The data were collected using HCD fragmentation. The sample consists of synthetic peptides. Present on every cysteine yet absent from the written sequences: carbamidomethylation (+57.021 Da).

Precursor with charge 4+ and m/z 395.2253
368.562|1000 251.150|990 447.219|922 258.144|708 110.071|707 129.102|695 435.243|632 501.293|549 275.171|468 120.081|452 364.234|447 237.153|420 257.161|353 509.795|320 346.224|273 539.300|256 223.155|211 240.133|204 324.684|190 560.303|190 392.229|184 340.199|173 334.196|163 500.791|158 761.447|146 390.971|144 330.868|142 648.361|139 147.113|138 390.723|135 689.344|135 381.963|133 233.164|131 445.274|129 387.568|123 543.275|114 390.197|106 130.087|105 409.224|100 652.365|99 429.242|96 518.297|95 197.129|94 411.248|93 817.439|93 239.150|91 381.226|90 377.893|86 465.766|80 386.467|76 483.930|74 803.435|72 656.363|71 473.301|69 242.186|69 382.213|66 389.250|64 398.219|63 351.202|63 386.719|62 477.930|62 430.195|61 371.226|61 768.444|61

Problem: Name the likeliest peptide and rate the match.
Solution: HLIHFLKEIGDQK, probability 99%

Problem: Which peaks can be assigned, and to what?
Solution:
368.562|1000[?] 251.150|990[b(2)] 447.219|922[y(4)] 258.144|708[y(2)-17] 110.071|707[imm(H)] 129.102|695[y(1)-18] 435.243|632[b(11)(3+)] 501.293|549[b(4)] 275.171|468[y(2)] 120.081|452[imm(F)] 364.234|447[b(3)] 237.153|420[?] 257.161|353[y(2)-18] 509.795|320[b(8)(2+)] 346.224|273[b(3)-18] 539.300|256[y(9)(2+)] 223.155|211[a(2)] 240.133|204[?] 324.684|190[b(5)(2+)] 560.303|190[y(5)] 392.229|184[?] 340.199|173[b(8)(3+)] 334.196|163[?] 500.791|158[b(8)-18(2+)] 761.447|146[b(6)] 390.971|144[p-17(4+)] 330.868|142[?] 648.361|139[b(5)] 147.113|138[y(1)] 390.723|135[p-18(4+)] 689.344|135[y(6)] 381.963|133[?] 233.164|131[?] 445.274|129[b(7)(2+)] 387.568|123[?] 543.275|114[y(5)-17] 390.197|106[y(3)] 130.087|105[y(1)-17] 409.224|100[y(7)(2+)] 652.365|99[b(11)(2+)] 429.242|96[?] 518.297|95[internal FLKE] 197.129|94[?] 411.248|93[?] 817.439|93[y(7)] 239.150|91[?] 381.226|90[b(6)(2+)] 377.893|86[b(9)(3+)] 465.766|80[y(8)(2+)] 386.467|76[?] 483.930|74[?] 803.435|72[?] 656.363|71[?] 473.301|69[a(4)] 242.186|69[internal LK] 382.213|66[?] 389.250|64[?] 398.219|63[internal IHF] 351.202|63[?] 386.719|62[?] 477.930|62[b(12)(3+)] 430.195|61[y(4)-17] 371.226|61[internal LKE] 768.444|61[?]